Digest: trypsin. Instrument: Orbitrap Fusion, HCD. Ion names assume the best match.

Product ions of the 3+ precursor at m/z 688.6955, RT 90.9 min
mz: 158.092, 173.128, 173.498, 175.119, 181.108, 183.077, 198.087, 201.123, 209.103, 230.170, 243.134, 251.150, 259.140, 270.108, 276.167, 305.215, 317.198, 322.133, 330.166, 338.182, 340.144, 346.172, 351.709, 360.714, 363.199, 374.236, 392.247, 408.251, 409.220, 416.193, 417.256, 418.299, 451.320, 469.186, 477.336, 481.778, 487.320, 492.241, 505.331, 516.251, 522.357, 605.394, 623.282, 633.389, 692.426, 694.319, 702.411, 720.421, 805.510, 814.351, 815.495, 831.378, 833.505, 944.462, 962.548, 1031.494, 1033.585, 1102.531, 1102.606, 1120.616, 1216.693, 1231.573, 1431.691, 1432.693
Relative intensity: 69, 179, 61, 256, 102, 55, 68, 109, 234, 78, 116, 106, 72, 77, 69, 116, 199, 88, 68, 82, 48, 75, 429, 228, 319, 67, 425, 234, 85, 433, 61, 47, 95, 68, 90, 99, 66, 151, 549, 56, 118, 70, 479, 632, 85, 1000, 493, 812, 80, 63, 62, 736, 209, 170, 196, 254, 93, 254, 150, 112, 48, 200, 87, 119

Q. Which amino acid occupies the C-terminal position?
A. Arginine (R).

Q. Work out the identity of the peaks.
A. [(175.119, "y1 +R"), (276.167, "y2 +T"), (363.199, "y3 +S"), (492.241, "y4 +E"), (623.282, "y5 +M"), (694.319, "y6 +A"), (831.378, "y7 +H"), (416.193, "y7²⁺"), (944.462, "y8 +L"), (1031.494, "y9 +S"), (516.251, "y9²⁺"), (1102.531, "y10 +A"), (1231.573, "y11 +E"), (1431.691, "y13 +SL"), (392.247, "b1 +(+304.21)-S"), (505.331, "b2 +L"), (633.389, "b3 +Q"), (720.421, "b4 +S"), (833.505, "b5 +L"), (962.548, "b6 +E"), (1033.585, "b7 +A"), (1120.616, "b8 +S"), (158.092, "y1-NH3"), (259.140, "y2-NH3"), (346.172, "y3-NH3"), (814.351, "y7-NH3"), (487.320, "b2-H2O"), (702.411, "b4-H2O"), (815.495, "b5-H2O"), (1102.606, "b8-H2O"), (477.336, "a2"), (605.394, "a3"), (692.426, "a4"), (805.510, "a5"), (173.128, "internal SL-CO"), (181.108, "internal HA-CO"), (201.123, "internal SL"), (209.103, "internal HA"), (243.134, "internal LE"), (251.150, "internal LH"), (330.166, "internal SLE"), (338.182, "internal SLH"), (340.144, "internal HAM"), (409.220, "internal ASLH"), (469.186, "internal HAME"), (305.215, "whole tag"), (1432.693, "y13 13C")]

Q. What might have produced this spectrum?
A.
  (+304.21)-SLQSLEASLHAMESTR, 99%

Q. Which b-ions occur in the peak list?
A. b1, b2, b3, b4, b5, b6, b7 and b8.

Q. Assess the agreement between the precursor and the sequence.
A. The calculated m/z comes out at 688.6953, for an error of +0.2 ppm.

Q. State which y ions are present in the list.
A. y1, y2, y3, y4, y5, y6, y7, y8, y9, y10, y11 and y13.